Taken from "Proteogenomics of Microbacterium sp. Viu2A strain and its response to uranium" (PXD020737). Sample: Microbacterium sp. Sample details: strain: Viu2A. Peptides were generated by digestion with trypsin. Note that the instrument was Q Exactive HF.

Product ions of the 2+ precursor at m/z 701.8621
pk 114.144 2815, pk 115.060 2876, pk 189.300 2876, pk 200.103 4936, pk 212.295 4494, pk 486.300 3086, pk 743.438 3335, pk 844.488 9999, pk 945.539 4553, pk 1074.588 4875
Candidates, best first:
- GAAEETTSGLTPLR (90%)
Mods: none | Theoretical neutral mass: 1401.7100 Da | Precursor error: -0.2 ppm | Explained intensity: 70% | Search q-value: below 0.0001
Fragment annotation: y4 (486.300); y7 (743.438); y8 (844.488); y9 (945.539); y10 (1074.588); b3 (200.103)